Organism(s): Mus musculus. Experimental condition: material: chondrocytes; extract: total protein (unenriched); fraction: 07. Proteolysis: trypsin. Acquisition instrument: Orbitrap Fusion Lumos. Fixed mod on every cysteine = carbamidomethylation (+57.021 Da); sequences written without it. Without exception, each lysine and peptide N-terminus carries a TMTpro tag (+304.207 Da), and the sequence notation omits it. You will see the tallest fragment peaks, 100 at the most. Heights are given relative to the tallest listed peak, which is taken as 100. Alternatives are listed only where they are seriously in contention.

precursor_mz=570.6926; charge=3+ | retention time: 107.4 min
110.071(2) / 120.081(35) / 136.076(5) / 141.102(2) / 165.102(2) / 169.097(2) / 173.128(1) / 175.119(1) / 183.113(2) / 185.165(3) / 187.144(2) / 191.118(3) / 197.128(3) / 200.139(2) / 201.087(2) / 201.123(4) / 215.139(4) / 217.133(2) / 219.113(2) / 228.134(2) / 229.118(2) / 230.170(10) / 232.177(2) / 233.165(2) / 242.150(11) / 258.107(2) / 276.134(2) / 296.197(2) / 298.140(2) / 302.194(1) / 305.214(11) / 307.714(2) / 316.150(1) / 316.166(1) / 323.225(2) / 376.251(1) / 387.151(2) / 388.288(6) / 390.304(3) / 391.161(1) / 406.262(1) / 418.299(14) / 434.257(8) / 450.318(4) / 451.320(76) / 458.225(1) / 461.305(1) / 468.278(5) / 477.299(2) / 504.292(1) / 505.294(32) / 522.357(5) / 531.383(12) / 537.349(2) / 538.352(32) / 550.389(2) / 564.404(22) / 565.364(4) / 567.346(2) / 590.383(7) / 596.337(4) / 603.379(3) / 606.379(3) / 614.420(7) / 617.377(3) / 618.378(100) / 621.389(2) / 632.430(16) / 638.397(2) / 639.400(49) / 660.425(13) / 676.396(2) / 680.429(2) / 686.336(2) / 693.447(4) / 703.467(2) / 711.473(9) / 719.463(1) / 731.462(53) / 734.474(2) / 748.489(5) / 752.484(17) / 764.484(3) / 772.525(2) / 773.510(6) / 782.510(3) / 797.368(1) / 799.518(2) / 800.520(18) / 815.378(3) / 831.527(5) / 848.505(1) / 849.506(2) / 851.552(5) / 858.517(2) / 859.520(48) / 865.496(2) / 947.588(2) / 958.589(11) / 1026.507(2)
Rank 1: EAILQVITSK - 0.99
Modifications: only the fixed ones | Matched intensity: 60% | Backbone bonds with an ion: 9 of 9 | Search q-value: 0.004 | Protein: ATPase family gene 2 protein homolog B (Afg2b, A0A7N9VSG0) | Protein positions: 370-379 | Organism: Mus musculus | Neutral mass: 1709.056 Da | Residues whose order the peaks leave open: none
Explained peaks: 618.378 = b3, 451.320 = y1, 731.462 = b4, 639.400 = y3, 859.520 = b5, 538.352 = y2, 505.294 = b2, 752.484 = y4, 242.150 = LQ internal, 958.589 = b6, 305.214 = cleaved tag, 434.257 = b1, 590.383 = a3, 851.552 = y5, 831.527 = a5, 215.139 = IT internal, 197.128 = IT-H2O internal, 621.389 = y3-H2O, 200.139 = QV-CO internal, 703.467 = a4, 187.144 = IT-CO internal, 477.299 = a2, 734.474 = y4-H2O, 228.134 = QV internal, 406.262 = a1